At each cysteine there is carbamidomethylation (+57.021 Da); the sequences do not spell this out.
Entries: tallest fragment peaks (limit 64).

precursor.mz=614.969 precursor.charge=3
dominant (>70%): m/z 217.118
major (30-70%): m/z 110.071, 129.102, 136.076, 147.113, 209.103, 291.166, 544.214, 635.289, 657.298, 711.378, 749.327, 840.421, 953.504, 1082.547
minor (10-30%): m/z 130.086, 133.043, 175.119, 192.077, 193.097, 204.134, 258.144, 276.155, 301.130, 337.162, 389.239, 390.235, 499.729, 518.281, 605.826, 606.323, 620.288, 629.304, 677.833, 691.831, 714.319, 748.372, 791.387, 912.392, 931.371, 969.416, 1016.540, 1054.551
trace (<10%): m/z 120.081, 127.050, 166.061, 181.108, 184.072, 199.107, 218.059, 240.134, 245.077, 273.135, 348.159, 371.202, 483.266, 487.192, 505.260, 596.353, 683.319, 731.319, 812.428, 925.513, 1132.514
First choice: AHQTGAVNSHEHLIMPT
Reliability: 99%
PTMs: none
Molecular formula: C78H123N25O25S
Calculated monoisotopic mass: 1841.8843 Da
Intensity explained: 27%
Cleavages seen: 8 of 16
Measured neutral mass: 1841.885 Da
Specificity: one end was not made by the enzyme
Residues whose order the peaks leave open: A1-H2, T4-H10, P16-T17
Identified fragments:
imm. H 110.071
a(2) 181.108
y(2)-H2O 199.107
b(2) 209.103
y(2) 217.118
b(3) 337.162
y(3) 348.159
b(12)++ 635.289
b(13)-NH3++ 683.319
b(13)++ 691.831
b(14)++ 748.372
y(7) 840.421
b(11) 1132.514

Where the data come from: Cleaved with trypsin. Precursors were fragmented using HCD; instrument: Orbitrap Exploris 480.